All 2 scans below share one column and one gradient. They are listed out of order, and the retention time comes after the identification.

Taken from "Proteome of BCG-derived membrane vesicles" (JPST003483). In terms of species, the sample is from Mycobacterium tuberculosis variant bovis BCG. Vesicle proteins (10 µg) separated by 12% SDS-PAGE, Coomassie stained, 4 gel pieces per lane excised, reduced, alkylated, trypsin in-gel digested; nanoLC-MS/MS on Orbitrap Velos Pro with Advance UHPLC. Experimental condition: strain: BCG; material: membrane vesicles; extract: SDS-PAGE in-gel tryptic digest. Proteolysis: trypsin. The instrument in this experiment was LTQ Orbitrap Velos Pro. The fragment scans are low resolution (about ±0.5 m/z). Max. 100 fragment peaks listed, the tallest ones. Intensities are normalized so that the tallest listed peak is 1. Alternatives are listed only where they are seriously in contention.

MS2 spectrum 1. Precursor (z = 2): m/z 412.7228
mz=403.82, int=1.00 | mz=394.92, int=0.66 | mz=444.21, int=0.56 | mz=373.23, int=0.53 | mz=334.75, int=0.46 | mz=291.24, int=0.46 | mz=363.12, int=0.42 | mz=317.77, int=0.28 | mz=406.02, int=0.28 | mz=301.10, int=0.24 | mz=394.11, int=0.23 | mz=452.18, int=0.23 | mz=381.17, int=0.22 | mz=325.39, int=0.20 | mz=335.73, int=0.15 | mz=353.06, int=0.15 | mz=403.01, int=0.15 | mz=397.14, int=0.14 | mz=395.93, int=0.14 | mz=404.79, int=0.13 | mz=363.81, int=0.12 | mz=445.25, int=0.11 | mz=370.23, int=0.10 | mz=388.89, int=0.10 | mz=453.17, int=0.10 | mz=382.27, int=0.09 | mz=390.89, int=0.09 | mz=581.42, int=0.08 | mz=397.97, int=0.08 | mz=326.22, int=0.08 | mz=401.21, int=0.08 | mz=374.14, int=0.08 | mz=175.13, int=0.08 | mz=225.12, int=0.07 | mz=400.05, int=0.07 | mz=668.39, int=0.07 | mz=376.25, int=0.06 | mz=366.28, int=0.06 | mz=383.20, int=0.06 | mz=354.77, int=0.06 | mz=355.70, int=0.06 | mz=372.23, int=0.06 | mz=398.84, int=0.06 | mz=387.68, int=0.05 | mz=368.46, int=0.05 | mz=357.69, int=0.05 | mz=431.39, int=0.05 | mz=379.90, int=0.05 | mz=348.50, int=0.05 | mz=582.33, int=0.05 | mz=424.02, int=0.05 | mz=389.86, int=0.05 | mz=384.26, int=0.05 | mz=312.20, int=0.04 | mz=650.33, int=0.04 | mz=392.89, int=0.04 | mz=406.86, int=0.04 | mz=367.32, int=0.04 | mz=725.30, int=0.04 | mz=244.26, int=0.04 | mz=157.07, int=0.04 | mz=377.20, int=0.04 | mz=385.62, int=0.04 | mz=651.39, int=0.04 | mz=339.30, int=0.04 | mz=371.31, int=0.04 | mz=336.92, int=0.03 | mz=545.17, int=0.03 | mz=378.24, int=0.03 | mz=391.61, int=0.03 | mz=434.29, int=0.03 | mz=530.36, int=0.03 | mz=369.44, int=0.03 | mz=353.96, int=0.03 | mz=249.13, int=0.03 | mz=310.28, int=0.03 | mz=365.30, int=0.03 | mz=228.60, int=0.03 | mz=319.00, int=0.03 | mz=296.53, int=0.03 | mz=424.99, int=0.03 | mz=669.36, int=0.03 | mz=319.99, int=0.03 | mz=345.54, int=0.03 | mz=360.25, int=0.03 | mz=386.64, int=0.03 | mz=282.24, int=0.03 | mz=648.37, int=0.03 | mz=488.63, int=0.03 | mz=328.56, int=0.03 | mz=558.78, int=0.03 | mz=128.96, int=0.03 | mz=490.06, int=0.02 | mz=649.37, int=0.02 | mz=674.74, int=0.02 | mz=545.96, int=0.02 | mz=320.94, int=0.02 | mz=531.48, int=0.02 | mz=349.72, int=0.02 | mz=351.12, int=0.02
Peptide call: VGSHAPTR, 0.99
Marked peaks: {"175.13": "y1", "291.24": "y5 2+", "334.75": "y6 2+", "363.12": "y7 2+ or b4-H2O", "373.23": "y3", "374.14": "y3 isotope", "381.17": "b4", "403.82": "p-H2O 2+", "444.21": "y4", "445.25": "y4 isotope", "452.18": "b5", "453.17": "b5 isotope", "581.42": "y5", "668.39": "y6", "669.36": "y6 isotope", "725.30": "y7"}
RT (min): 13.5

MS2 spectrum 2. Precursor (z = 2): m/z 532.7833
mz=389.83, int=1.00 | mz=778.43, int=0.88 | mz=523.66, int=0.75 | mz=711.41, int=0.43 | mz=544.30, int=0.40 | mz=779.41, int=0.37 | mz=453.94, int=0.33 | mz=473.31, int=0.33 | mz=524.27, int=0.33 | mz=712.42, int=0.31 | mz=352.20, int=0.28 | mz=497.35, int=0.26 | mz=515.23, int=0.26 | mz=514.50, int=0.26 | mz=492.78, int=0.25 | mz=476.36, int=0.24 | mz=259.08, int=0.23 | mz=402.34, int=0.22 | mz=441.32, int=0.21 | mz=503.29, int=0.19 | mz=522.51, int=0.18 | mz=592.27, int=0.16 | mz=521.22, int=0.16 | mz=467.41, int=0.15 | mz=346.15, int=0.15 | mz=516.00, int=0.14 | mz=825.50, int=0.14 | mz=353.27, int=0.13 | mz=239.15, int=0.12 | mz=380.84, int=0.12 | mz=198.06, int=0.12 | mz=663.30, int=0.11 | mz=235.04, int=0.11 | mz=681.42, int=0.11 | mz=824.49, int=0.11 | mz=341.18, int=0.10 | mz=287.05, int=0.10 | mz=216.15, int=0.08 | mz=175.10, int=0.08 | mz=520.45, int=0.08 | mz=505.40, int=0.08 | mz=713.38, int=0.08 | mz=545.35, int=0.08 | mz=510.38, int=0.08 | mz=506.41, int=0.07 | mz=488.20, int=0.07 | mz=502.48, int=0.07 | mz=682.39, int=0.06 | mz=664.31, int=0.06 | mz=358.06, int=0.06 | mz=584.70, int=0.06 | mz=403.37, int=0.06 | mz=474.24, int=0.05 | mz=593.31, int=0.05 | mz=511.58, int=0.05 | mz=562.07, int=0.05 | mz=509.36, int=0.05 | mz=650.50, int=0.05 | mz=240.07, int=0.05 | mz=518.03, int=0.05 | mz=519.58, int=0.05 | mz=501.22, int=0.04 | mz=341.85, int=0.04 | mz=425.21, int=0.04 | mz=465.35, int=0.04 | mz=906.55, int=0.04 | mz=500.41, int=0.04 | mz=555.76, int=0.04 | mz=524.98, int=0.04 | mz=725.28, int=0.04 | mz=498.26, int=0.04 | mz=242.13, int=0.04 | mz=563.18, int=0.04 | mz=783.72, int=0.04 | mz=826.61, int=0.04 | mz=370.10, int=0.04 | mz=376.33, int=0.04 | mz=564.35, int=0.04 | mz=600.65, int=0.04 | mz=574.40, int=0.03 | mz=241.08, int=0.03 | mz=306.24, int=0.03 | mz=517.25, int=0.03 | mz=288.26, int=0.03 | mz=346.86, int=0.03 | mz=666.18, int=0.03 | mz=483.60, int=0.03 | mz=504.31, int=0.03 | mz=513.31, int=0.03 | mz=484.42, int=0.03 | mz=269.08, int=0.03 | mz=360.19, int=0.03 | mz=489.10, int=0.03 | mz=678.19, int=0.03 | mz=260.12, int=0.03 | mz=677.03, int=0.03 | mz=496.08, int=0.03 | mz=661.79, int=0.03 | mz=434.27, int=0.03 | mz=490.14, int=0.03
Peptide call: ASGAPHAAGGRL, 0.99
Marked peaks: {"198.06": "b3-H2O", "216.15": "b3", "259.08": "a4", "269.08": "b4-H2O", "287.05": "b4", "341.18": "y7 2+", "389.83": "y8 2+", "402.34": "y4", "403.37": "y4 isotope", "453.94": "y10 2+", "467.41": "b11 2+", "473.31": "y5", "474.24": "y5 isotope", "497.35": "y11 2+", "503.29": "b6-H2O", "504.31": "b6-H2O isotope", "521.22": "b6", "523.66": "p-H2O 2+", "544.30": "y6", "545.35": "y6 isotope", "592.27": "b7", "593.31": "b7 isotope", "663.30": "b8", "681.42": "y7", "682.39": "y7 isotope", "778.43": "y8", "779.41": "y8 isotope", "906.55": "y10"}
RT (min): 24.3